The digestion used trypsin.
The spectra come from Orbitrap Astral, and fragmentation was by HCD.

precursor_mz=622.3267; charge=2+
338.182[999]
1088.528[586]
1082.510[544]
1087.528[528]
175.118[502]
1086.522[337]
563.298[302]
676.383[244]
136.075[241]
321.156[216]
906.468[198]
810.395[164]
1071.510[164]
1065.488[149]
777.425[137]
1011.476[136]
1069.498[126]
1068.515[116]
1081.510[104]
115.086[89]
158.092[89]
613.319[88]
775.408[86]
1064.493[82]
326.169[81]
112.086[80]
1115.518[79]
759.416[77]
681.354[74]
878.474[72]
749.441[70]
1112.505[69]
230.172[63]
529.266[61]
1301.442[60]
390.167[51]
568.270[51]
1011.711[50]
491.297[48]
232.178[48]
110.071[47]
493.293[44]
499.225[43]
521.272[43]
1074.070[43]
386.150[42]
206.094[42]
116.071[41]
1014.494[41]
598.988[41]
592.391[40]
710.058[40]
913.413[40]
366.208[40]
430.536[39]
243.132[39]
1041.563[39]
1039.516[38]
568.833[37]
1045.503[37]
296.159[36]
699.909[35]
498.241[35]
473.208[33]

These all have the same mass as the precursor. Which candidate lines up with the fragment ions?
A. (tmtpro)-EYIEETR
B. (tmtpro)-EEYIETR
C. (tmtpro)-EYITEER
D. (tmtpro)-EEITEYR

D
Matched fragment ions of the b and y series: 2 for A, 4 for B, 2 for C and 9 for D.

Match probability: 99%
Interpreted peaks: 175.12 y1, 338.18 y2, 568.27 y4, 681.35 y5, 810.40 y6, 563.30 b2, 676.38 b3, 777.43 b4, 906.47 b5, 158.09 y1-NH3, 321.16 y2-NH3, 759.42 b4-H2O, 878.47 a5, 613.32 precursor-H2O^2, 243.13 EI internal, 112.09 Imm-R-NH3, 136.08 Imm-Y